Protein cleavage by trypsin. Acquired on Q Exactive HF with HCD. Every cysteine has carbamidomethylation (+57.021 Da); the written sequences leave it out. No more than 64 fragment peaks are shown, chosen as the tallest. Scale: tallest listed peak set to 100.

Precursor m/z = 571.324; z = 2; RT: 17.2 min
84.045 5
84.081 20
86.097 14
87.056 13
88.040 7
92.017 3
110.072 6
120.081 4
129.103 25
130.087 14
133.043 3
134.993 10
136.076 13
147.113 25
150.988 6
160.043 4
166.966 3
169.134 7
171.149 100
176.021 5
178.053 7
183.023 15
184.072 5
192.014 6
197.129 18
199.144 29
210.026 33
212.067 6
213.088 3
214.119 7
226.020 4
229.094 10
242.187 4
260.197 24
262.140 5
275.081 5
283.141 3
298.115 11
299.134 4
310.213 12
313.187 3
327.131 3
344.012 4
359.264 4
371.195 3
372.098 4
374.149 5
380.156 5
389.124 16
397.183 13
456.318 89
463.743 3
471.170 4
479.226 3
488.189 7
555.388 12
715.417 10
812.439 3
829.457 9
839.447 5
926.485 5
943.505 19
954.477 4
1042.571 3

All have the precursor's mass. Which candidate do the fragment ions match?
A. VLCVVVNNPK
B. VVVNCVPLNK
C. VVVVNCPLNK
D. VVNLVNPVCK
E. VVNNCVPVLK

E: VVNNCVPVLK.

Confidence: 99%
What each peak is: a2 at 171.149 | y4 at 456.318 | b2 at 199.144 | y1 at 147.113 | y1-H2O at 129.103 | y2 at 260.197 | imm K-NH3 at 84.081 | y8 at 943.505 | VP internal at 197.129 | NNC internal at 389.124 | y1-NH3 at 130.087 | imm L/I at 86.097 | imm N at 87.056 | y5 at 555.388 | PVL internal at 310.213 | NN internal at 229.094 | y6 at 715.417 | y7 at 829.457 | VN internal at 214.119 | VNNC internal at 488.189 | VP-CO internal at 169.134 | NCV internal at 374.149 | NC internal at 275.081 | y8-NH3 at 926.485 | y3 at 359.264 | y2-H2O at 242.187 | imm C(cam) at 133.043 | y8-NH3++ at 463.743 | b3 at 313.187 | y9 at 1042.571 | y7-NH3 at 812.439